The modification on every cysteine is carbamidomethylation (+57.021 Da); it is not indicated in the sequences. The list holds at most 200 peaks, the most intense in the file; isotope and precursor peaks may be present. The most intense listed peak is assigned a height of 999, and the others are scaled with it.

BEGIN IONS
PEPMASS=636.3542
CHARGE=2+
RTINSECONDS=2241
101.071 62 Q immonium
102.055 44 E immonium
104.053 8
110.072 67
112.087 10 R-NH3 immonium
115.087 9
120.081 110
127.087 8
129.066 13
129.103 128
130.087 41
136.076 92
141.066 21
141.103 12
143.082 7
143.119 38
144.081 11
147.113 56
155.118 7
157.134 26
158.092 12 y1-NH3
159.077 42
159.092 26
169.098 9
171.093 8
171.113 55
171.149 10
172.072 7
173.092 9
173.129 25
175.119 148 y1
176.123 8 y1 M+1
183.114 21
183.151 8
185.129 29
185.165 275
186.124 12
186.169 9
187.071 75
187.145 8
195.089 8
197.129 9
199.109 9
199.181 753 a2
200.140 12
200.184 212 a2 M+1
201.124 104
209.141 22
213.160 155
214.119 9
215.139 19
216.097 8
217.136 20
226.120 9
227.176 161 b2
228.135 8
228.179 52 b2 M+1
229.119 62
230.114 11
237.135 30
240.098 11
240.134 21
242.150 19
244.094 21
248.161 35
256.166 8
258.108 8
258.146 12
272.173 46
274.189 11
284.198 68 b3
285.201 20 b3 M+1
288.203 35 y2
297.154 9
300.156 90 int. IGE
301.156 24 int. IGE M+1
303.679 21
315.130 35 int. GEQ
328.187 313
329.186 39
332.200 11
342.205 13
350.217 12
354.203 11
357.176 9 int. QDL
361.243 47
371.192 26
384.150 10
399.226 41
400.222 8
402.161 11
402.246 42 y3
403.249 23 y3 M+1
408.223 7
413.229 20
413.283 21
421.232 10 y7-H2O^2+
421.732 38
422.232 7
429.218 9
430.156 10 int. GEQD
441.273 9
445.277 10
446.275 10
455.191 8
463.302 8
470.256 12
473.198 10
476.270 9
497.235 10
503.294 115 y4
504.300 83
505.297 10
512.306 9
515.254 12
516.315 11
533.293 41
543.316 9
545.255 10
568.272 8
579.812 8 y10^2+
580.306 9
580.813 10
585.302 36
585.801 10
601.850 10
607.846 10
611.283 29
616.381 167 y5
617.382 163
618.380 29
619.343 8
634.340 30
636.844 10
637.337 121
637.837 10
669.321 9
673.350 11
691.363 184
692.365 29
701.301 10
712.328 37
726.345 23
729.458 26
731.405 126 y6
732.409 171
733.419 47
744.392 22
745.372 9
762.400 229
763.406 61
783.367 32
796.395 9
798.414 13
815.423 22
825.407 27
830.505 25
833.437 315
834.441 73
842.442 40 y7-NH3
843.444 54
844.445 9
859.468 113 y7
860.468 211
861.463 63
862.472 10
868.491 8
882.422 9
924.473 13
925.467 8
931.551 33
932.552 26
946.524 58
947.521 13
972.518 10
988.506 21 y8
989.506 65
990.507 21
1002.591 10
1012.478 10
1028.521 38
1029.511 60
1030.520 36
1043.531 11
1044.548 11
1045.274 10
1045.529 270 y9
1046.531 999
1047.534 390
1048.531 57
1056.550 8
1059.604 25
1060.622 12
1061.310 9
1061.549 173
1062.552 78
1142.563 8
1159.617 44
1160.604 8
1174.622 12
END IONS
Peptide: LIGEQDLTNIR, 0.99
Precursor mass error: +4.5 ppm
Explained intensity: 27%
Backbone bonds with an ion: 10 of 10
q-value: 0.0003
Measured neutral mass: 1270.694 Da
Another precursor seems to contribute: GGVGATTIAVSLAR, charge 2, m/z 636.87; its peaks: b3 214.12, y4 446.28, y8 830.51, y10 1002.59

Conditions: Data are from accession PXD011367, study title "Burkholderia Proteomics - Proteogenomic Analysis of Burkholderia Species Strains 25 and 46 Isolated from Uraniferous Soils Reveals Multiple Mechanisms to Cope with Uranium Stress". The sample derives from Burkholderia sp. H5.7(2011). Conditions of this sample: strain: SRS-46; genome: SAMN08567954; material: cells; treatment: untreated (no uranium); dose: 0 µM uranium; time: 1 day; medium: 4 M medium with 0.04% yeast extract. The protein sample was treated with trypsin for digestion. Source instrument: Q Exactive.